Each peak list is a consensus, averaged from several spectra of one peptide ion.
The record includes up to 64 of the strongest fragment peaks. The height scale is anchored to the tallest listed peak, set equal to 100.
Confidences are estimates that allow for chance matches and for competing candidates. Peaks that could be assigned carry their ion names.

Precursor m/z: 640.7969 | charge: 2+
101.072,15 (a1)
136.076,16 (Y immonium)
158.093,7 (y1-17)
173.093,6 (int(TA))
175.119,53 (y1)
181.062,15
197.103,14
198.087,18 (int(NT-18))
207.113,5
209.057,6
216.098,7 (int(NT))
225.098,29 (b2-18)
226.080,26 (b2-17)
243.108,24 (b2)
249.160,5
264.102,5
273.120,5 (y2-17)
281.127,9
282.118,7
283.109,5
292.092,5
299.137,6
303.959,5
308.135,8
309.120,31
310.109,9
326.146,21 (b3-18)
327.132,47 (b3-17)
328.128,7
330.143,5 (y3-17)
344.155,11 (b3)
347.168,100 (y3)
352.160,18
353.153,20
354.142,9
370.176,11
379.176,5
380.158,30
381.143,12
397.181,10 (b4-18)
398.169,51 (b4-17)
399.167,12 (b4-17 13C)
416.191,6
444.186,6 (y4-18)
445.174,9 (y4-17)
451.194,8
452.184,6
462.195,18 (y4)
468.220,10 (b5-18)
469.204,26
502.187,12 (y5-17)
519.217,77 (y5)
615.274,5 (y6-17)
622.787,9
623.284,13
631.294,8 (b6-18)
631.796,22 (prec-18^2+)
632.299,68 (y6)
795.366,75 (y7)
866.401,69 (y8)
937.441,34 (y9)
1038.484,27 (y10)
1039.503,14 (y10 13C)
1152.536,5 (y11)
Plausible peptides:
1. QNTAAYIGN[Deamidated]GDR [0.99]
Chemical formula: C52H81N17O21; Calculated monoisotopic mass: 1279.5793 Da; Matched intensity: 74%; Protein: Outer membrane porin C (ompC, P06996); Order not fixed by the main ion series: G10-D11

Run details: Sample organism: Escherichia coli. Precursors were fragmented using HCD.